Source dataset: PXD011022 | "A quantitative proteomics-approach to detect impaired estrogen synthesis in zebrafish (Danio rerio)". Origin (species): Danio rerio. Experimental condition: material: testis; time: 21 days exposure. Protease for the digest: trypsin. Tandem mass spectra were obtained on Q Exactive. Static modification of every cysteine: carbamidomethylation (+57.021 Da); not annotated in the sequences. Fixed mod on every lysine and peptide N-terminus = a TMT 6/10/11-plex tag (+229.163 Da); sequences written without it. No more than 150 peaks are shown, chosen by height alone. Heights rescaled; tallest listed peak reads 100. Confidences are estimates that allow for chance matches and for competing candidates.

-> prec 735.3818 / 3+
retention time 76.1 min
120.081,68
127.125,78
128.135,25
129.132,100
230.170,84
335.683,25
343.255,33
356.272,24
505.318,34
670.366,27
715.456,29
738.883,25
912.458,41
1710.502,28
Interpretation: IPDDQNLFSDDPLEK, very likely
Molecular formula: C92[13C]8H156N20[15N]2O33
Monoisotopic mass: 2203.1414 Da
Bonds covered: 5 of 14
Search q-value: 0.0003
From protein: Complement C3a.1 precursor (c3a.1, A0A8M1P7C1)
Protein positions: 89-103
Taxon: Danio rerio
Precursor neutral mass: 2203.124 Da
Annotated peaks:
120.081 immonium F
127.125 reporter ion
128.135 reporter ion
129.132 reporter ion
230.170 whole tag
343.255 b1
505.318 y2
670.366 b4
715.456 y4
912.458 b6